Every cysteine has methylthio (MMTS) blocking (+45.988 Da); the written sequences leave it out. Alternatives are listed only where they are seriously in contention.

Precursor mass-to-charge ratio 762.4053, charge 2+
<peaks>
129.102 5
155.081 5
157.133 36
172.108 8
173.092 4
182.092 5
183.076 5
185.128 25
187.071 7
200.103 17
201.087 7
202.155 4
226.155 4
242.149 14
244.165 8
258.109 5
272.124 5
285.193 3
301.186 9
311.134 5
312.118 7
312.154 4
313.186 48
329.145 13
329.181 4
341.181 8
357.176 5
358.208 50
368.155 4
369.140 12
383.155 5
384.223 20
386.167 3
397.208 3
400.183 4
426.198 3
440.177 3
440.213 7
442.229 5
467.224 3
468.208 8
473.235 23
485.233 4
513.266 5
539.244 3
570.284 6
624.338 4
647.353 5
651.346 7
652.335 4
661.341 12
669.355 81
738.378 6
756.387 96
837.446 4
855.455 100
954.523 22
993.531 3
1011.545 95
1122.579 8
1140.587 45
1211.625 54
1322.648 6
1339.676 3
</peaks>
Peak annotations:
y1-H2O: 129.102
internal-GP: 155.081
a2: 157.133
internal-QA-CO: 172.108
internal-AE-CO: 173.092
internal-AE-H2O: 183.076
b2: 185.128
internal-EG: 187.071
internal-QA: 200.103
internal-AE: 201.087
y2-H2O: 226.155
internal-LQ: 242.149
y2: 244.165
internal-AEG: 258.109
internal-VDG: 272.124
a3: 285.193
y3: 301.186
internal-QAE-H2O: 311.134
internal-PVD: 312.154
b3: 313.186
internal-QAE: 329.145
y4-NH3: 341.181
internal-AEGV: 357.176
y4: 358.208
b4: 384.223
internal-QAEG: 386.167
internal-PVDGG: 426.198
internal-LQAE: 442.229
y5: 473.235
b5: 513.266
b6: 570.284
b7-H2O: 651.346
b7-NH3: 652.335
y14-H2O++: 661.341
b7: 669.355
y8-H2O: 738.378
y8: 756.387
b9-H2O: 837.446
b9: 855.455
y10: 954.523
y11-H2O: 993.531
y11: 1011.545
y12-H2O: 1122.579
y12: 1140.587
y13: 1211.625
y14-NH3: 1322.648
y14: 1339.676
First choice: ALQAEGVVSPVDGGPK (confidence 99%)
Calculated mass: 1522.7991 Da
Precursor mass error: -2.0 ppm
Explained intensity: 92%
Cleavages seen: 12 of 15
Precursor neutral mass: 1522.796 Da

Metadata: This sample is of Marchantia polymorpha origin. The digest was prepared with trypsin. MS/MS on Orbitrap Exploris 480, fragmentation by HCD.